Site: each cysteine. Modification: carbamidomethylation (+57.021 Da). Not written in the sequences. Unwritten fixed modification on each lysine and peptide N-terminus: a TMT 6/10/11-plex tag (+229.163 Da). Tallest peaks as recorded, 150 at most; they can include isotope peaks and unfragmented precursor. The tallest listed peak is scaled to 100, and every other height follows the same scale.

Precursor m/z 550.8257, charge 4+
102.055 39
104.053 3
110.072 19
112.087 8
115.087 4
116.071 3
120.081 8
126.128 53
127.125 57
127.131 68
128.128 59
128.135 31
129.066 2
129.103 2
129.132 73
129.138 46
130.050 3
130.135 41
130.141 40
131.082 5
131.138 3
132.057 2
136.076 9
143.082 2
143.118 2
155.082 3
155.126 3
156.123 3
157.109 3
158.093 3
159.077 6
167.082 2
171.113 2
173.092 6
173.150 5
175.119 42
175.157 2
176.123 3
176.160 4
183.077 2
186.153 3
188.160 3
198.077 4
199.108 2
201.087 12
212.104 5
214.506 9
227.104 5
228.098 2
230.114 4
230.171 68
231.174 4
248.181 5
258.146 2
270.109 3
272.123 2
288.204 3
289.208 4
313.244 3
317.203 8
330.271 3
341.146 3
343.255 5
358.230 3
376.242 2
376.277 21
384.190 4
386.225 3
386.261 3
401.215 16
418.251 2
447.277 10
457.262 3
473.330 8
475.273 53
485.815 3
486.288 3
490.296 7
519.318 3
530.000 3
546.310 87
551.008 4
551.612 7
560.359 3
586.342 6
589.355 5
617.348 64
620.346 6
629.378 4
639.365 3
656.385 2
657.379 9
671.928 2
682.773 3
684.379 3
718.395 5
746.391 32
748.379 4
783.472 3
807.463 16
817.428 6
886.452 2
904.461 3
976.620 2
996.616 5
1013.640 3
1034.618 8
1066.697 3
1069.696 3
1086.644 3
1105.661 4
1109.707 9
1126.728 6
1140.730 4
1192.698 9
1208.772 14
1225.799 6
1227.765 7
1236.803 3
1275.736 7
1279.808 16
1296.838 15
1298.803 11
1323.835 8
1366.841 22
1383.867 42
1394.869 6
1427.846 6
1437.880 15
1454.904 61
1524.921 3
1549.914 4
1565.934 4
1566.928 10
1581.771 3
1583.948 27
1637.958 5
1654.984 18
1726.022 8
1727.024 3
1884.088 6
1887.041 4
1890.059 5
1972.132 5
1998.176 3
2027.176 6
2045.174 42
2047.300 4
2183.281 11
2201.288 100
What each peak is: 175.119 [y1+ +R] | 401.215 [y3+ +PE] | 656.385 [y5+ +VR] | 1013.640 [y6+ +K] | 1126.728 [y7+ +L] | 1225.799 [y8+ +V] | 1296.838 [y9+ +A] | 1383.867 [y10+ +S] | 1454.904 [y11+ +A] | 1583.948 [y12+ +E] | 1654.984 [y13+ +A] | 1726.022 [y14+ +A] | 1884.088 [y16+ +SA] | 317.203 [b1+ +S] | 475.273 [b3+ +SA] | 546.310 [b4+ +A] | 617.348 [b5+ +A] | 746.391 [b6+ +E] | 817.428 [b7+ +A] | 904.461 [b8+ +S] | 157.109 [y1-H2O+] | 158.093 [y1-NH3+] | 384.190 [y3-NH3+] | 639.365 [y5-NH3+] | 996.616 [y6-NH3+] | 1109.707 [y7-NH3+] | 1208.772 [y8-NH3+] | 1279.808 [y9-NH3+] | 1366.841 [y10-NH3+] | 1437.880 [y11-NH3+] | 1565.934 [y12-H2O+] | 1566.928 [y12-NH3+] | 783.472 [y12-H2O++] | 1637.958 [y13-NH3+] | 386.225 [b2-H2O+] | 457.262 [b3-H2O+] | 886.452 [b8-H2O+] | 289.208 [a1+] | 447.277 [a3+] | 589.355 [a5+] | 718.395 [a6+] | 115.087 [int AA-CO] | 131.082 [int SA-CO] | 143.082 [int AA] | 143.118 [int AV-CO] | 159.077 [int SA] | 171.113 [int AV] | 173.092 [int AE-CO] | 183.077 [int AE-H2O] | 199.108 [int PE-CO] | 201.087 [int AE] | 212.104 [int SAA-H2O] | 227.104 [int PE] | 230.114 [int SAA] | 258.146 [int SAV] | 272.123 [int AAE] | 102.055 [E immonium] | 112.087 [R-NH3 immonium] | 230.171 [intact tag] | 126.128 [reporter] | 127.125 [reporter] | 127.131 [reporter] | 128.128 [reporter] | 128.135 [reporter] | 129.132 [reporter] | 129.138 [reporter] | 130.135 [reporter] | 130.141 [reporter] | 131.138 [reporter] | 176.123 [y1+ 13C] | 231.174 [intact tag 13C] | 1727.024 [y14+ 13C]
Top candidate: SSAAAEASAVLKVRPER
Confidence: 99%
Alternative assignments: none
Modified residues: only the fixed ones
Elemental formula: C89[13C]8H168N26[15N]2O29
Theoretical neutral mass: 2199.2741 Da
Precursor error: -0.2 ppm
Backbone bonds with an ion: 13 of 16
Source protein: Alanine aminotransferase 2 (GPT2, Q8TD30)
Taxon: Homo sapiens
Specificity: one end was not made by the enzyme
Order not fixed by the main ion series: S2-A3, V13-R14, P15-E16

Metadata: The sample was taken from Homo sapiens. Recorded for this sample: strain: iPSC line with NKX2-1 GFP and SFTPC tdTomato reporters; material: iPSC-derived alveolar epithelial type 2 cells; genotype: doxycycline-inducible KRAS G12D in AAVS1; extract: whole proteome; tmt mix: doxycycline vs vehicle. Enzymatic digestion was performed using trypsin. Data were collected on Q Exactive HF-X. The peak lists were processed by MaxQuant, which moves fragments of known charge to their 1+ m/z.